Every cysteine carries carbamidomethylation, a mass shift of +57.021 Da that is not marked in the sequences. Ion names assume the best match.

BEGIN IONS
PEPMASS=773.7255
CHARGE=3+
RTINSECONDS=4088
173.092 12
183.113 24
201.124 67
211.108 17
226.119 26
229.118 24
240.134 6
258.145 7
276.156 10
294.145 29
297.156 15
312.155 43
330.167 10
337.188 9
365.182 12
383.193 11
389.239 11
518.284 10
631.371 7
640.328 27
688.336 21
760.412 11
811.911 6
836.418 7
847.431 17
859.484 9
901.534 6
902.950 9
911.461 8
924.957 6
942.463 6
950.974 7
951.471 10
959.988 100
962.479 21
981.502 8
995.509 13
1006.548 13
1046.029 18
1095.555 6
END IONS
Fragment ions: y2 276.156 | y3 389.239 | y4 518.284 | y5 631.371 | y6 760.412 | y7 859.484 | y8 1006.548 | y13++ 811.911 | y14++ 847.431 | y15++ 911.461 | y16++ 959.988 | y17++ 995.509 | y18++ 1046.029 | y19++ 1095.555 | b2 229.118 | b3 330.167 | y2-H2O 258.145 | y15-NH3++ 902.950 | y16-H2O++ 950.974 | y16-NH3++ 951.471 | b2-H2O 211.108 | b3-H2O 312.155 | b4-H2O 383.193 | a2 201.124 | int. TA 173.092 | int. PQ 226.119 | int. APQ 297.156
Putative IDs:
1) EVTAPQATEEEKFVEIELEK, 99%
PTMs: none
Elemental formula: C102H163N23O38
Theoretical neutral mass: 2318.1529 Da
Cleavages seen: 14 of 19
Protein match: KOW domain-containing protein (Esi_0144_0014, D7FKF8)
Position in protein: 109-128
Species: Ectocarpus siliculosus
Observed mass: 2318.155 Da
Peptide ends: one end was not made by the enzyme
Residues whose order the peaks leave open: T8-K12, E19-K20

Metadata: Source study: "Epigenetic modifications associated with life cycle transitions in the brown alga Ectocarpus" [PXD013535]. Sample from Ectocarpus siliculosus. Recorded for this sample: strain: Ec32; material: histones from isolated nuclei; extract: acid-extracted histones, SDS-PAGE gel band, protease digest. Enzyme: trypsin. Spectra were acquired by HCD fragmentation; the instrument was Q Exactive HF-X.